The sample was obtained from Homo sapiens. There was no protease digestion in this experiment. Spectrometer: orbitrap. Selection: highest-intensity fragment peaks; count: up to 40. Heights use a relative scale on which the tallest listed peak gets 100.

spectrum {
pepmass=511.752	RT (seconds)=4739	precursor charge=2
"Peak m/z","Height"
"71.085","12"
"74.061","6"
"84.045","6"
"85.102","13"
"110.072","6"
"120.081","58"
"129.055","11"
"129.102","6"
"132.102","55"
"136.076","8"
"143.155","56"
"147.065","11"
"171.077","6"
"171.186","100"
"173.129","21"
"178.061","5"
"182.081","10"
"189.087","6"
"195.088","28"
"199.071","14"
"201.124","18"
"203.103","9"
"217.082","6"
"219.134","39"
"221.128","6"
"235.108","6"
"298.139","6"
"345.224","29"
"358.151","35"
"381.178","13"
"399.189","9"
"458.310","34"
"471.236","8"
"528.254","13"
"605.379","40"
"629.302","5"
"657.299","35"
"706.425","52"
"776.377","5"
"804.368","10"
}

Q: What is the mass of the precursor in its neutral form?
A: 1021.489 Da, i.e. (m/z − 1.00728) × 2.

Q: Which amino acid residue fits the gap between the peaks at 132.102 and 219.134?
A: The residue matching the gap of 87.032 is serine (S), residue mass 87.032.

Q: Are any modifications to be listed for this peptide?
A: No, there is none to report.

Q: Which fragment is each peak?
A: {"120.081": "imm F", "132.102": "y1", "219.134": "y2", "358.151": "b3", "657.299": "b6", "195.088": "b2", "201.124": "y2-18", "528.254": "b5", "804.368": "b7", "471.236": "b4", "136.076": "imm Y", "84.045": "imm E-18", "110.072": "imm H", "629.302": "a6", "776.377": "a7"}

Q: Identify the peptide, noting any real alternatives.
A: GHYLGEFSI - 99%
Probable second peptide in the scan: ESVTFIGRL (2+), giving b2 217.082, y3 345.224, y4 458.310, y5 605.379, y6 706.425